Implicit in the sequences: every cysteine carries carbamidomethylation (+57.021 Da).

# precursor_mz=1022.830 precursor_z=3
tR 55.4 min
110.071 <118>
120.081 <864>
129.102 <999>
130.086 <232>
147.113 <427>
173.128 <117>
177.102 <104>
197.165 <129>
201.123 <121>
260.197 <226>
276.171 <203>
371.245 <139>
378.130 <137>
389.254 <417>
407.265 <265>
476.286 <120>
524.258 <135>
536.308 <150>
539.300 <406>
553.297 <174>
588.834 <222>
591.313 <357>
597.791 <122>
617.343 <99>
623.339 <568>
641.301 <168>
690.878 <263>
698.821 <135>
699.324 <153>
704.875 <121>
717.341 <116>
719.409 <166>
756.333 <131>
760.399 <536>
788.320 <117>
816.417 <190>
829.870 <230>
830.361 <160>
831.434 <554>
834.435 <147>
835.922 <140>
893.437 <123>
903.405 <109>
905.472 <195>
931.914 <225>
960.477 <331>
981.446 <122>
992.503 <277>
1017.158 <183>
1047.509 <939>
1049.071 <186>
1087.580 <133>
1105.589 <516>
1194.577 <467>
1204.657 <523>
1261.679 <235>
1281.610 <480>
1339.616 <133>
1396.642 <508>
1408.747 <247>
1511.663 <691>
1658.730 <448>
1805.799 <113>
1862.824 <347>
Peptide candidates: {"KFISDKDASIVGFFDDSFSEAHSEFLK": "high, 99%"}
Modifications: none
Formula: C141H204N32O45
Monoisotopic mass: 3065.4658 Da
Matched intensity: 89%
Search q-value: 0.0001
Neutral mass: 3065.468 Da
Peaks accounted for:
110.071 <118> [imm(H)]
120.081 <864> [imm(F)]
129.102 <999> [y1-H2O]
130.086 <232> [y1-NH3]
147.113 <427> [y1]
173.128 <117> [internal-IS-CO]
177.102 <104> [?]
197.165 <129> [?]
201.123 <121> [internal-IS]
260.197 <226> [y2]
276.171 <203> [b2]
371.245 <139> [b3-H2O]
378.130 <137> [internal-FDD]
389.254 <417> [b3]
407.265 <265> [y3]
476.286 <120> [b4]
524.258 <135> [y9²⁺]
536.308 <150> [y4]
539.300 <406> [?]
553.297 <174> [b10²⁺]
588.834 <222> [?]
591.313 <357> [b5]
597.791 <122> [y10²⁺]
617.343 <99> [?]
623.339 <568> [y5]
641.301 <168> [?]
690.878 <263> [?]
698.821 <135> [y12²⁺]
699.324 <153> [y12²⁺ 13C]
704.875 <121> [b13²⁺]
717.341 <116> [?]
719.409 <166> [b6]
756.333 <131> [y13²⁺]
760.399 <536> [y6]
788.320 <117> [?]
816.417 <190> [b7-H2O]
829.870 <230> [y14²⁺]
830.361 <160> [?]
831.434 <554> [y7]
834.435 <147> [b7]
835.922 <140> [b15²⁺]
893.437 <123> [b16²⁺]
903.405 <109> [y15²⁺]
905.472 <195> [b8]
931.914 <225> [y16²⁺]
960.477 <331> [y8]
981.446 <122> [y17²⁺]
992.503 <277> [b9]
1017.158 <183> [p-NH3³⁺]
1047.509 <939> [y9]
1049.071 <186> [?]
1087.580 <133> [b10-H2O]
1105.589 <516> [b10]
1194.577 <467> [y10]
1204.657 <523> [b11]
1261.679 <235> [b12]
1281.610 <480> [y11]
1339.616 <133> [y24²⁺]
1396.642 <508> [y12]
1408.747 <247> [b13]
1511.663 <691> [y13]
1658.730 <448> [y14]
1805.799 <113> [y15]
1862.824 <347> [y16]

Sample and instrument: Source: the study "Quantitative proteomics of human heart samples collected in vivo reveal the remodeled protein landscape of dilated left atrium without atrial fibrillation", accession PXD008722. The sample is from Homo sapiens. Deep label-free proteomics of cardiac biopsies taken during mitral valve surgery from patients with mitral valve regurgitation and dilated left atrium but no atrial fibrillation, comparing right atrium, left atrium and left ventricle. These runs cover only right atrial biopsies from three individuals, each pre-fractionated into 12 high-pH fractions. Recorded for this sample: material: right atrium biopsy; clinical group: mitral valve regurgitation; fraction: 3. The peptides result from digestion with trypsin. The instrument in this experiment was Q Exactive; ions were fragmented by HCD.